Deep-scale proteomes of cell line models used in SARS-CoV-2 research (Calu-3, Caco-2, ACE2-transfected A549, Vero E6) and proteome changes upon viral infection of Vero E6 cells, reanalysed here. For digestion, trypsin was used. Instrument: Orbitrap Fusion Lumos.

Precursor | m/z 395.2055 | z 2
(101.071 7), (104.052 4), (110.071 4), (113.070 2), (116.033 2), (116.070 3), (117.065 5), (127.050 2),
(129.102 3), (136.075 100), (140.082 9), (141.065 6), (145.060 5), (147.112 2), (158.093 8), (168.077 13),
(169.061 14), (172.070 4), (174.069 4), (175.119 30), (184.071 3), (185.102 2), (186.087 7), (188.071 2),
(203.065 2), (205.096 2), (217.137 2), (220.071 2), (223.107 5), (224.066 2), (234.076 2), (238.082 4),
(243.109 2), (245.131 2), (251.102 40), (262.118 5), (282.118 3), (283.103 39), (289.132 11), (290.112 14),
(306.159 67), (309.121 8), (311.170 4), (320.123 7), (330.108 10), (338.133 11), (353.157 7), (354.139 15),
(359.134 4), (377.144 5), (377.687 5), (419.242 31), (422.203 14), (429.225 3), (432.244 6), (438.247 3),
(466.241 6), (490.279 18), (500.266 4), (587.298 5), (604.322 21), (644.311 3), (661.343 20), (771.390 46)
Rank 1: QGNAIMR
Estimated confidence: very strong
Mass error: +0.2 ppm | Backbone bonds with an ion: 6 of 6 | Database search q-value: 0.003 | Residues whose order the peaks leave open: none
Matched peaks:
m/z 101.07: a(1)
m/z 104.05: Imm-M
m/z 158.09: a(2)
m/z 168.08: b(2)-H2O
m/z 169.06: b(2)-NH3
m/z 172.07: internal GN
m/z 175.12: y(1)
m/z 186.09: b(2)
m/z 217.14: internal IM-CO
m/z 243.11: internal GNA
m/z 245.13: internal IM
m/z 282.12: b(3)-H2O
m/z 283.10: b(3)-NH3
m/z 289.13: y(2)-NH3
m/z 306.16: y(2)
m/z 353.16: b(4)-H2O
m/z 354.14: b(4)-NH3
m/z 419.24: y(3)
m/z 466.24: b(5)-H2O
m/z 490.28: y(4)
m/z 587.30: y(5)-NH3
m/z 604.32: y(5)
m/z 644.31: y(6)-NH3
m/z 661.34: y(6)